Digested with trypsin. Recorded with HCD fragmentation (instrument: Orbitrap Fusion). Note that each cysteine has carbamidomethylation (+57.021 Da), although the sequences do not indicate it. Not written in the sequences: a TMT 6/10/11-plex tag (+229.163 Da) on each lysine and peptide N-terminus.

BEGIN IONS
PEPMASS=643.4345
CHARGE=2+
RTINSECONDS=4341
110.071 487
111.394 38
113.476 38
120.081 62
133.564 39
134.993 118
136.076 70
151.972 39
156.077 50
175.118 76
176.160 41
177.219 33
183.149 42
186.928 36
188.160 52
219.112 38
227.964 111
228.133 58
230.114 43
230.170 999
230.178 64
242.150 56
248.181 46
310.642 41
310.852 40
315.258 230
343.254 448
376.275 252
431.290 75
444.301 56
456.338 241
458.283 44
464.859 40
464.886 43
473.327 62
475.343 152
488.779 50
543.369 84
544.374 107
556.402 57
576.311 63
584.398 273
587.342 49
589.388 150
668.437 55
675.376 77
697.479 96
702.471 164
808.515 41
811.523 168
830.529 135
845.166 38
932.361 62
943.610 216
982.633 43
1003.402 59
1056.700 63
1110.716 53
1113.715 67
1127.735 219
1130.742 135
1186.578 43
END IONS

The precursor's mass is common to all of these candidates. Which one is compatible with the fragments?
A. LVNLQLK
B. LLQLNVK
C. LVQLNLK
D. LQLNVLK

The answer is LLQLNVK, option B.

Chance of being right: 98%
Peak labels: 230.170 = cleaved tag, 315.258 = a1+, 343.254 = b1+, 376.275 = y1+, 456.338 = b2+, 475.343 = y2+, 556.402 = a3+, 584.398 = b3+, 589.388 = y3+, 697.479 = b4+, 702.471 = y4+, 811.523 = b5+, 830.529 = y5+, 943.610 = y6+